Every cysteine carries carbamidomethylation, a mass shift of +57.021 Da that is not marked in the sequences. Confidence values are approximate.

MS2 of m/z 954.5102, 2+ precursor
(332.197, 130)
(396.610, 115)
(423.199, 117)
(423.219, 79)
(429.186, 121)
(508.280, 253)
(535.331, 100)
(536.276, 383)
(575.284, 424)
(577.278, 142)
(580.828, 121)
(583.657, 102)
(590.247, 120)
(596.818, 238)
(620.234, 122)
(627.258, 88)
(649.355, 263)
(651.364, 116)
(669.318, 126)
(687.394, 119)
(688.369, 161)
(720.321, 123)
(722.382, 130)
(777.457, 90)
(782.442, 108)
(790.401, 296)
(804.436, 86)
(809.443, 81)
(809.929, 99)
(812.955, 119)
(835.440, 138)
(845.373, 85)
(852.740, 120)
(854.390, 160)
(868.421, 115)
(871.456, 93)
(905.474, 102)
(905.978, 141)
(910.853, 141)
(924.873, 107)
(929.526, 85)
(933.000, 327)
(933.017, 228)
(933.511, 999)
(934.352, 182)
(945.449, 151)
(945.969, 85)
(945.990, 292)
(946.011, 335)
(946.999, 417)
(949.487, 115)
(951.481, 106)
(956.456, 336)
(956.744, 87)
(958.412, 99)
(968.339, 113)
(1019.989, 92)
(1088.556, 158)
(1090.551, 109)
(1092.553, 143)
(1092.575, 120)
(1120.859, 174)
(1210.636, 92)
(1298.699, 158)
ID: VGEHILK[Carbamyl]EGLTIWNQK
Match confidence: uncertain, 40%
Fragment annotation: y4 575.284, y5 +I 688.369, y9 1088.556, b4 423.199, b5 +I 536.276, b6 +L 649.355, b8 +K[Carbamyl]E 949.487, a5 508.280, precursor-NH3(2+) 945.990

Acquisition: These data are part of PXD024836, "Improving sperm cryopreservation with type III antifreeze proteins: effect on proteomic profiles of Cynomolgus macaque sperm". Sample conditions: organism: Macaca fascicularis; material: sperm. The proteins underwent trypsin digestion. Spectra were acquired on timsTOF Pro.